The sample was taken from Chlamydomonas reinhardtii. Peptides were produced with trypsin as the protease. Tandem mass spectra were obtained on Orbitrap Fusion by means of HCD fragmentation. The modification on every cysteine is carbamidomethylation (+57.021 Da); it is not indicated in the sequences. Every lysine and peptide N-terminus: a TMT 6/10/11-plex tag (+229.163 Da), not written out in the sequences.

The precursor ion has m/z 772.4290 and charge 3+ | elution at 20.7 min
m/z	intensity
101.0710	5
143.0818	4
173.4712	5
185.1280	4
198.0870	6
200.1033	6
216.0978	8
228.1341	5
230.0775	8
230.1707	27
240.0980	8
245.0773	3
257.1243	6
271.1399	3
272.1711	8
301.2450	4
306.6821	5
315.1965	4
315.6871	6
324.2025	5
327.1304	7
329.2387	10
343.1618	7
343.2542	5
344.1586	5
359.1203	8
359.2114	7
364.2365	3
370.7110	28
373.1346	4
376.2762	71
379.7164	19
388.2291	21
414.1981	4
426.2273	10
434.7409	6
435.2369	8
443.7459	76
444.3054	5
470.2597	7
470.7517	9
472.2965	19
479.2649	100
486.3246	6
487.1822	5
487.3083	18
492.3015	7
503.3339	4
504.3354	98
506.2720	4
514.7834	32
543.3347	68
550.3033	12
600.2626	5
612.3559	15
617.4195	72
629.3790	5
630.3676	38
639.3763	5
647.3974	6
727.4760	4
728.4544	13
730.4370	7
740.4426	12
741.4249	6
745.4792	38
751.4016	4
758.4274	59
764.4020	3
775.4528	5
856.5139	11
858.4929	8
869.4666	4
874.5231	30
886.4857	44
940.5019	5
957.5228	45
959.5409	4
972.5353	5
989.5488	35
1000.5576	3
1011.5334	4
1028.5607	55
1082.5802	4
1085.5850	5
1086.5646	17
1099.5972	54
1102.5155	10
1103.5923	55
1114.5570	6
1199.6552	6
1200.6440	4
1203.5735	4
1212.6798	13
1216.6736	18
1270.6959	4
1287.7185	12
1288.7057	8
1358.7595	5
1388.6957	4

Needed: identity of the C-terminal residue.
Lysine, K.

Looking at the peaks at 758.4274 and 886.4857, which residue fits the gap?
That is a gap of 128.0583, so it matches glutamine (Q) (residue mass 128.0586).

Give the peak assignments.
504.3354 = y2; 617.4195 = y3; 376.2762 = y1; 543.3347 = b3; 758.4274 = b5; 1103.5923 = y7; 1028.5607 = b8; 1099.5972 = b9; 957.5228 = b7; 886.4857 = b6; 745.4792 = y4; 630.3676 = b4; 989.5488 = y6; 874.5231 = y5; 230.1707 = intact tag; 472.2965 = b2; 1216.6736 = y8; 487.3083 = y2-NH3; 1086.5646 = y7-NH3; 612.3559 = b4-H2O; 1212.6798 = b10; 728.4544 = y4-NH3; 1287.7185 = y9; 856.5139 = y5-H2O; 858.4929 = a6; 230.0775 = int ND; 359.1203 = int NDE; 216.0978 = int SQ; 359.2114 = b1; 343.1618 = int LND; 486.3246 = y2-H2O; 257.1243 = int QQ; 200.1033 = int QA; 1199.6552 = y8-NH3; 198.0870 = int SQ-H2O; 101.0710 = Q immonium; 344.1586 = int SQQ; 1358.7595 = y10; 940.5019 = b7-NH3; 1085.5850 = y7-H2O; 487.1822 = int NDEQ; 444.3054 = a2; 228.1341 = int LN; 1270.6959 = y9-NH3; 1011.5334 = b8-NH3; 1082.5802 = b9-NH3; 414.1981 = int ALND; 185.1280 = int LA; 143.0818 = int AA; 373.1346 = int DEQ; 869.4666 = b6-NH3; 245.0773 = int DE; 271.1399 = int QAA

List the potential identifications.
ELASQQAAALNDEQLQK
Reliability: secure, 99%
Also possible: n/a

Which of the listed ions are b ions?
b1, b2, b3, b4, b5, b6, b7, b8, b9 and b10.